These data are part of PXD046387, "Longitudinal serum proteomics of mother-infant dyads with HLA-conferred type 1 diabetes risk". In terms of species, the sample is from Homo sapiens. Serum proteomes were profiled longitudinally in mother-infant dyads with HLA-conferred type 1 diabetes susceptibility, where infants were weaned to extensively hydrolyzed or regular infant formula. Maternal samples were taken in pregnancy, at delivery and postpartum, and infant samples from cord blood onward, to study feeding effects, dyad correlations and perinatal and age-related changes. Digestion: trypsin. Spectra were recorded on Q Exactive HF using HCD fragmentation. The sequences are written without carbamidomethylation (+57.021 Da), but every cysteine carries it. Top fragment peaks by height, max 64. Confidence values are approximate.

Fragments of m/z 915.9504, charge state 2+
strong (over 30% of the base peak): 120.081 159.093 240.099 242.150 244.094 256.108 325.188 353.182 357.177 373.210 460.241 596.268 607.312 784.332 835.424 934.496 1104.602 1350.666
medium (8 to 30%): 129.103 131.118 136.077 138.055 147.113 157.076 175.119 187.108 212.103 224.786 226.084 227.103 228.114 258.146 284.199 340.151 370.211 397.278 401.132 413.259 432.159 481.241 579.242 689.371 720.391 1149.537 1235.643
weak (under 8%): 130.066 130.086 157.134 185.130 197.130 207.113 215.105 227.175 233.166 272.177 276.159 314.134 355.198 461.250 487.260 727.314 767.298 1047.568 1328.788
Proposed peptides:
* (pyro)-EQLQDMGLVDLFSPEK (prob. 0.75)
Neutral mass: 1829.886 Da
Marked peaks:
m/z 120.08: imm(F)
m/z 129.10: y1-H2O
m/z 130.09: y1-NH3
m/z 147.11: y1
m/z 187.11: internal VD-CO
m/z 212.10: a2
m/z 215.11: internal VD
m/z 227.10: internal PE
m/z 240.10: b2
m/z 242.15: internal QL
m/z 244.09: internal QD
m/z 258.15: y2-H2O
m/z 276.16: y2
m/z 314.13: internal SPE
m/z 325.19: a3
m/z 353.18: b3
m/z 355.20: y3-H2O
m/z 357.18: internal LQD
m/z 370.21: internal QLQ
m/z 373.21: y3
m/z 432.16: internal QDMG
m/z 460.24: y4
m/z 481.24: b4
m/z 579.24: b5-NH3
m/z 596.27: b5
m/z 607.31: y5
m/z 720.39: y6
m/z 727.31: b6
m/z 767.30: b7-NH3
m/z 784.33: b7
m/z 835.42: y7
m/z 934.50: y8
m/z 1047.57: y9
m/z 1104.60: y10
m/z 1235.64: y11
m/z 1350.67: y12